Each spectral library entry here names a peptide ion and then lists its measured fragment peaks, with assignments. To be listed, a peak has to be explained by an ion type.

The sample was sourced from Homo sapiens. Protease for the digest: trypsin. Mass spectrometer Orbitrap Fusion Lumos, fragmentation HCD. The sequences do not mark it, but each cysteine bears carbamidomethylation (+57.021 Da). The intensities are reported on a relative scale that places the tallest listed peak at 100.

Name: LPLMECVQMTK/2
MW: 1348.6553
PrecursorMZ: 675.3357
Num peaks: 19
129.102 9 y1-H2O
147.113 8 y1
183.149 56 a2
211.144 58 b2
248.160 11 y2
324.228 15 b3
342.185 11 int(PLM)
379.201 11 y3
471.226 8 int(PLME)
507.259 11 y4
606.328 8 y5
618.793 96 y10^2
666.331 10 precursor-H2O^2
766.358 26 y6
895.401 53 y7
971.468 7 b8
1026.441 100 y8
1139.525 64 y9
1236.577 18 y10
Match probability: 99%

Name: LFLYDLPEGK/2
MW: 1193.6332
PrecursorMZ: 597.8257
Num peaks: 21
120.081 32 imm F
129.102 3 y1-H2O
136.076 7 imm Y
204.134 12 y2
227.102 4 int(PE)
233.165 100 a2
249.159 12 int(LY-CO)
261.159 79 b2
277.154 4 int(LY)
284.124 3 int(PEG)
315.167 3 y3-H2O
340.186 2 int(LPE)
374.243 9 b3
392.181 12 int(LYD)
412.219 7 y4-H2O
430.229 73 y4
543.313 28 y5
658.340 33 y6
821.403 75 y7
934.486 83 y8
1081.553 16 y9
Match probability: 99%

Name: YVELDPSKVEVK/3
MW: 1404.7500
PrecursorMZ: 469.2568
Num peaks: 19
129.102 14 y1-H2O
136.076 100 imm Y
147.113 16 y1
201.123 15 int(VE-CO)
229.118 18 int(VE)
235.144 80 a2
246.181 19 y2
263.139 16 b2
393.739 55 y7^2
451.251 12 y8^2
507.795 9 y9^2
541.298 8 int(PSKVE)
563.310 29 y10-H2O^2
572.316 25 y10^2
621.850 14 y11^2
640.366 12 int(PSKVEV)
689.418 11 y6
786.471 48 y7
901.498 20 y8
Match probability: 99%

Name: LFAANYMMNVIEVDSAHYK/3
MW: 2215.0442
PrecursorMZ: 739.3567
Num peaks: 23
120.081 41 imm F
136.076 11 imm Y
233.165 85 a2
246.091 9 int(MN)
257.124 11 int(AAN)
261.160 61 b2
310.176 10 y2
332.197 26 b3
349.151 9 int(ANY)
420.188 8 int(AANY)
447.235 18 y3
605.304 18 y5
720.331 34 y6
819.399 44 y7
930.432 14 y8-H2O
948.441 96 y8
1056.463 14 b9
1061.525 100 y9
1155.532 9 b10
1160.594 18 y10
1274.636 38 y11
1405.675 31 y12
1536.716 13 y13
Match probability: 99%

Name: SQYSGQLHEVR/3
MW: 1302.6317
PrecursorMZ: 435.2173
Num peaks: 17
136.076 58 imm Y
175.119 52 y1
216.098 67 b2
223.108 22 int(YS-CO)
251.102 17 int(YS)
270.648 22 y4^2
273.119 22 int(SGQ)
274.187 44 y2
403.230 43 y3
419.730 47 y7^2
463.246 93 y8^2
540.289 100 y4
544.778 58 y9^2
600.294 30 y10-NH3^2
653.373 68 y5
838.452 53 y7
925.484 41 y8
Match probability: 99%